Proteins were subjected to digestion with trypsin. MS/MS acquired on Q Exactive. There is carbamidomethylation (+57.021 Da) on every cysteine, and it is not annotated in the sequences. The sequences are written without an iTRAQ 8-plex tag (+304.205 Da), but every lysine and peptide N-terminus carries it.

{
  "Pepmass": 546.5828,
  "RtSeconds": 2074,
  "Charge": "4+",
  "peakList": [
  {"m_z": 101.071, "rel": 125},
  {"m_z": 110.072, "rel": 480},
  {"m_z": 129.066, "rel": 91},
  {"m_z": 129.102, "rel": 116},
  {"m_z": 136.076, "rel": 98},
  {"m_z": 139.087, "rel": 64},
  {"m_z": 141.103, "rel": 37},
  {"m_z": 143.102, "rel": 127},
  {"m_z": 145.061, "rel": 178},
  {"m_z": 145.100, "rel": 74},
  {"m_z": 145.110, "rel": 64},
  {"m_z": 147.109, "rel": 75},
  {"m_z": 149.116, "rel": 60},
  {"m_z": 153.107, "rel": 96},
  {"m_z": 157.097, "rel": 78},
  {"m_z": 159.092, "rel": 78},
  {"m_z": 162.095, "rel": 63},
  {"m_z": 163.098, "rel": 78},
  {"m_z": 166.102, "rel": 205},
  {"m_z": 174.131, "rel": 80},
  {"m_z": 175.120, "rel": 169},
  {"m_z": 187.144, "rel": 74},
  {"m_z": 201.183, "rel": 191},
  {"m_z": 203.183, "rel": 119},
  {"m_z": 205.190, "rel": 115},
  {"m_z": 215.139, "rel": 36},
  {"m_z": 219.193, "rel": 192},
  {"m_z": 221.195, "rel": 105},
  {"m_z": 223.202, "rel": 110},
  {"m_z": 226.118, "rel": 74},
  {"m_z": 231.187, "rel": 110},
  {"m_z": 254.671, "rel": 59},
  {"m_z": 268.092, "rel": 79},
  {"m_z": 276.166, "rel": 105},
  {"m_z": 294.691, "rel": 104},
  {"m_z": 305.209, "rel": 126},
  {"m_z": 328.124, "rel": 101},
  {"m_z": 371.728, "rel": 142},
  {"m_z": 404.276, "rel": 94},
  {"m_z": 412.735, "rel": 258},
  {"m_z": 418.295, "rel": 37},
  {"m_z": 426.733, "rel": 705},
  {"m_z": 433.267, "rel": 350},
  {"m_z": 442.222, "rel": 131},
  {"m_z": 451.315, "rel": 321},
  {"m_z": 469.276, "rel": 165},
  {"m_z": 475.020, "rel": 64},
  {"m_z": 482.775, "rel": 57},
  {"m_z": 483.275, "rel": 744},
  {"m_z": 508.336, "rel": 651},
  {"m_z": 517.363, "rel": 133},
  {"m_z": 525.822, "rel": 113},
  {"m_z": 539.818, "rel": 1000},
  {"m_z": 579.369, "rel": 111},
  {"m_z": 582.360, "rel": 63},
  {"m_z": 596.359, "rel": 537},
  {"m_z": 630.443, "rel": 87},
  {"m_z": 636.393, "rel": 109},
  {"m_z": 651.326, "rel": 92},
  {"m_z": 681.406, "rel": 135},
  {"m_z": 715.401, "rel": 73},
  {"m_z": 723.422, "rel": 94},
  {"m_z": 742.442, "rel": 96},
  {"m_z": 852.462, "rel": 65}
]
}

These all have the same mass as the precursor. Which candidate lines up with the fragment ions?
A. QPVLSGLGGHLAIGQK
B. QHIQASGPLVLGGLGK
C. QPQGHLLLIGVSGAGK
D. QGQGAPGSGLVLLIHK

Result: C, QPQGHLLLIGVSGAGK. Series b and y, matched ions: 4 for A, 4 for B, 14 for C and 3 for D.

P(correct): 0.99
Interpreted peaks:
101.07,imm. Q
110.07,imm. H
129.07,internal GA
129.10,internal GV-CO
145.06,internal SG
157.10,internal GV
226.12,internal PQ
254.67,y(2)++
305.21,cleaved tag
426.73,b(5)++
433.27,b(1)
451.32,y(1)
483.28,b(6)++
508.34,y(2)
539.82,b(7)++
579.37,y(3)
596.36,b(8)++
636.39,y(4)
681.41,b(10)++
715.40,b(4)
723.42,y(5)
852.46,b(5)